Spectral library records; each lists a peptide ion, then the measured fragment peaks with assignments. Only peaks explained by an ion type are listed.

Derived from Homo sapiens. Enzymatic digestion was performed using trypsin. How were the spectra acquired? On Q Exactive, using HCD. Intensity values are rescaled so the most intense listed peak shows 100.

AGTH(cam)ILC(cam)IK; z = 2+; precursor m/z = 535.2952
74.0613 ... 3 = immonium T
84.0819 ... 65 = immonium K-NH3
86.0975 ... 100 = immonium L/I
101.0717 ... 3 = a2
129.0662 ... 3 = b2
129.1024 ... 75 = y1-H2O
130.0864 ... 67 = y1-NH3
133.0431 ... 34 = immonium C(cam)
147.1127 ... 82 = y1
242.1861 ... 3 = y2-H2O
246.1267 ... 8 = LC(cam)-CO internal
260.1965 ... 18 = y2
274.1212 ... 4 = LC(cam) internal
325.6849 ... 7 = b6++
405.6992 ... 8 = b7++
420.2270 ... 8 = y3
420.7409 ... 7 = y6++
424.1933 ... 17 = b4
471.2652 ... 12 = y7++
499.7759 ... 27 = y8++
509.2824 ... 17 = a5
526.2886 ... 6 = prec-H2O++
533.3116 ... 4 = y4
537.2772 ... 14 = b5
622.3663 ... 8 = a6
650.3613 ... 38 = b6
782.3957 ... 10 = a7
810.3912 ... 40 = b7
895.4813 ... 8 = a8
923.4761 ... 11 = b8
Probability: 0.90